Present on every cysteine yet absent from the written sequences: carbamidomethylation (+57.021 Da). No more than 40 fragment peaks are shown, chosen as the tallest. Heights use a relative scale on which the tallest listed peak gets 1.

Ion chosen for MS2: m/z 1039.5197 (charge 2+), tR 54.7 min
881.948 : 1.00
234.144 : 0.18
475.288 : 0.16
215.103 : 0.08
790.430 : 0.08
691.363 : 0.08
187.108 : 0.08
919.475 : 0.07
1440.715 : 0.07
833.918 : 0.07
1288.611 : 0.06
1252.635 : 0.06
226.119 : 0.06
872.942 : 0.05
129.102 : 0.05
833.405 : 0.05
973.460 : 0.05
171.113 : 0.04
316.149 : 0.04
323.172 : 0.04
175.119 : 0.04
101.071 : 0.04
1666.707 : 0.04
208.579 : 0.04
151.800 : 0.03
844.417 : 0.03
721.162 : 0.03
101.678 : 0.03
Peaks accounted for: 881.95 = y16++; 234.14 = y2+; 475.29 = y4+; 215.10 = b2+; 790.43 = y7+; 691.36 = y6+; 187.11 = a2+; 919.48 = y8+; 1440.72 = y13+; 1288.61 = b12+; 1252.64 = y11+; 226.12 = internal-PQ; 872.94 = y16-H2O++; 129.10 = y1-H2O+; 316.15 = b3+; 323.17 = internal-PPQ; 101.07 = immonium Q
What it could be:
1. DVTPPQTSGYIEVTDLQSK	firm
Chemical formula: C90H144N22O34 | Matched intensity: 83% | Bonds covered: 9 of 18 | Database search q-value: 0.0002 | From protein: von Willebrand factor A domain-containing protein 8 (VWA8, A3KMH1) | Location: 1443-1461 | Protein's organism: Homo sapiens | Measured neutral mass: 2077.025 Da | Residues the ladder does not order: D1-V2, P4-Q6, T7-S8, G9-I11, T14-D15, L16-Q17, S18-K19

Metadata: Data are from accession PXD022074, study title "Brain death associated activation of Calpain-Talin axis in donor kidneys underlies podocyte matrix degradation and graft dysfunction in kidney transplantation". The sample comes from Homo sapiens. The sample: run type: fraction series; material: kidney cortex biopsy, pooled; fraction: gel slice 06. Digested with trypsin. Data acquired on Q Exactive HF.